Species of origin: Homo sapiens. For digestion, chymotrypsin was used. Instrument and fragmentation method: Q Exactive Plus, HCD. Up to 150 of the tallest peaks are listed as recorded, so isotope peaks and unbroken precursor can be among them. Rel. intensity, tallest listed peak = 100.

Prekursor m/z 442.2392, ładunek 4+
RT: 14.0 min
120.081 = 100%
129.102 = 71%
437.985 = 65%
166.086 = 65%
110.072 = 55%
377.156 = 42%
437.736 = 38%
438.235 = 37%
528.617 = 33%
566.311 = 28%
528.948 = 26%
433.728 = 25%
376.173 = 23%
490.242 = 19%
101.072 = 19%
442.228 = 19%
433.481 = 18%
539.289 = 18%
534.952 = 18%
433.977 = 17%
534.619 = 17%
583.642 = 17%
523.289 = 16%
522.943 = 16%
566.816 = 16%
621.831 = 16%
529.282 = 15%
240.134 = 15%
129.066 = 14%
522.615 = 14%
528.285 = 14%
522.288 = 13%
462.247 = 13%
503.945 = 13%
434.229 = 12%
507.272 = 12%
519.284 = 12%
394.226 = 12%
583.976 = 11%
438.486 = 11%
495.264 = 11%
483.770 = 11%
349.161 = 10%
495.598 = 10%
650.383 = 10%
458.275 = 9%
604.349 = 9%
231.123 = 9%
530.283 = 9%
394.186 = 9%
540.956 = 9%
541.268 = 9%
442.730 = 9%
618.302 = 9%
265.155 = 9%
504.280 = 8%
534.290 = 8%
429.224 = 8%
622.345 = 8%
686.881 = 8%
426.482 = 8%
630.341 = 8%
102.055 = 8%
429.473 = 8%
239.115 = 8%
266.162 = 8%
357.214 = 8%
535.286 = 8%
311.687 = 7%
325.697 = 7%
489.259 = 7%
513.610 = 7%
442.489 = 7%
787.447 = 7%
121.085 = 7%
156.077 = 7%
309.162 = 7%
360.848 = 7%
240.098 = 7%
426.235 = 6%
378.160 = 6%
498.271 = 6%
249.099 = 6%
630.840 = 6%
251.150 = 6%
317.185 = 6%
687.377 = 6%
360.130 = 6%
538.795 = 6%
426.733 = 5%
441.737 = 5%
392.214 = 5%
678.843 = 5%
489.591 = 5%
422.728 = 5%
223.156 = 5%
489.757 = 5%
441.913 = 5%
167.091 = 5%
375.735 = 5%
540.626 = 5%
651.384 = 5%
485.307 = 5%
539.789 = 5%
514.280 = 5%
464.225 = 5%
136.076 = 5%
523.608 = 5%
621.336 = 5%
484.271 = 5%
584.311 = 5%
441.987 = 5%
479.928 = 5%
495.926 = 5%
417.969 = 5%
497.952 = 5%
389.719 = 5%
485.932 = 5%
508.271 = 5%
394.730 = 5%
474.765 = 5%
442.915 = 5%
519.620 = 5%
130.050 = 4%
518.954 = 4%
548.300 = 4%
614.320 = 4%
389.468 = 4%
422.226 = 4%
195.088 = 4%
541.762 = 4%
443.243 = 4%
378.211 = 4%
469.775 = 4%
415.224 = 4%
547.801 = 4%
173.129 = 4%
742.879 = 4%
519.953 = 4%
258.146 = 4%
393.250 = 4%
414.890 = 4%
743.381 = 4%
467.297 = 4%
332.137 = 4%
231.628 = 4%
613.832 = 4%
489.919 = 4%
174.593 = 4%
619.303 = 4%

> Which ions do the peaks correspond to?
166.086: y1 | 265.155: y2 | 393.250: y3 | 522.288: y4 | 650.383: y5 | 325.697: y5++ | 787.447: y6 | 394.226: y6++ | 458.275: y7++ | 566.311: y9++ | 630.341: y10++ | 686.881: y11++ | 503.945: y12+++ | 378.211: y12++++ | 394.186: b3 | 507.272: b4 | 534.290: b13+++ | 504.280: y4-H2O | 317.185: y5-NH3++ | 514.280: y8-NH3++ | 621.336: y10-H2O++ | 621.831: y10-NH3++ | 239.115: b2-H2O | 240.098: b2-NH3 | 376.173: b3-H2O | 377.156: b3-NH3 | 489.259: b4-H2O | 490.242: b4-NH3 | 618.302: b5-NH3 | 309.162: b5-H2O++ | 614.320: b10-NH3++ | 678.843: b11-NH3++ | 742.879: b12-NH3++ | 101.072: a1 | 437.736: prec-H2O++++ | 437.985: prec-NH3++++ | 223.156: int HI-CO | 240.134: int EK-H2O | 251.150: int HI | 258.146: int EK | 266.162: int KH | 357.214: int EKV | 485.307: int KEKV | 102.055: immonium E | 110.072: immonium H | 120.081: immonium F | 121.085: immonium F M+1 | 167.091: y1 M+1 | 378.160: b3-NH3 M+1 | 394.730: y6++ M+1 | 438.235: prec-NH3++++ M+1 | 438.486: prec-NH3++++ M+2 | 508.271: b4 M+1 | 566.816: y9++ M+1 | 619.303: b5-NH3 M+1 | 630.840: y10++ M+1 | 651.384: y5 M+1 | 687.377: y11++ M+1 | 743.381: b12-NH3++ M+1

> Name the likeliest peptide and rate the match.
QQHIQSEKHKEKVF, probability 0.99